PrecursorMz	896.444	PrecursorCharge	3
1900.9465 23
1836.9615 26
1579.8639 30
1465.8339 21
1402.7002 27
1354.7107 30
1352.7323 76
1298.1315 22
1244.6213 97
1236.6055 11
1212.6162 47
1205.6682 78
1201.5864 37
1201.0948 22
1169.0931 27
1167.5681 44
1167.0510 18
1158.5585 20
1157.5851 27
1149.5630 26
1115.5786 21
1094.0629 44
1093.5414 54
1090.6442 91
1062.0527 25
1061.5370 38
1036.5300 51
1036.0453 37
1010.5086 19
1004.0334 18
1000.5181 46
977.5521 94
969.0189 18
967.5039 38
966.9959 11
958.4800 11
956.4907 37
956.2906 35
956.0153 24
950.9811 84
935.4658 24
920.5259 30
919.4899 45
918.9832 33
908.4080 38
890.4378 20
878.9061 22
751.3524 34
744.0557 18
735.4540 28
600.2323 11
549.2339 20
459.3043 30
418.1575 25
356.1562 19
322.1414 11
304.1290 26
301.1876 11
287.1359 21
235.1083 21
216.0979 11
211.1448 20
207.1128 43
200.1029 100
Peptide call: AQSSQDAVSSM[+15.9949]NLFDLGGQYLRVGK 0.99
Modifications: oxidation on M11; Elemental formula: C114H183N33O40S; Share of listed intensity explained: 60%; Bonds covered: 16 of 24; From protein: Poly(U)-binding-splicing factor PUF60 (PUF60, Q9UHX1); Order not shown by the fragments: A1-Q2, S9-M11, G18-Q19, Y20-L21, R22-K25
Annotated peaks: 200.1029 is b2 | 1244.6213 is y23++ | 977.5521 is y9 | 1090.6442 is y10 | 950.9811 is y17++ | 1205.6682 is y11 | 1352.7323 is y12 | 1093.5414 is y20++ | 1212.6162 is y23-CH4SO++ | 1000.5181 is y18++ | 919.4899 is y17-CH4SO++ isotope | 1036.0453 is y19++ | 1201.5864 is y22++ isotope | 918.9832 is y17-CH4SO++ | 1579.8639 is y14 | 920.5259 is y8 | 459.3043 is y4 | 735.4540 is y6 | 1169.0931 is y22-CH4SO++ | 1157.5851 is y21++ | 1836.9615 is y17-CH4SO | 418.1575 is int(SSQD) | 1900.9465 is y17 | 1201.0948 is y22++ | 1465.8339 is y13 | 287.1359 is b3 | 890.4378 is p-H2O+++ | 356.1562 is b4-H2O | 1004.0334 is y19-CH4SO++ | 216.0979 is int(QS) | 600.2323 is b6-NH3

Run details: Sample organism: Homo sapiens. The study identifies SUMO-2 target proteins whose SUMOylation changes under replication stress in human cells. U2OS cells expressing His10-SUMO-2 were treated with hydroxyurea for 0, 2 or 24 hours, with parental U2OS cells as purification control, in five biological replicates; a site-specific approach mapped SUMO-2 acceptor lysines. Proteins were cut into peptides with trypsin. The data were collected using HCD fragmentation.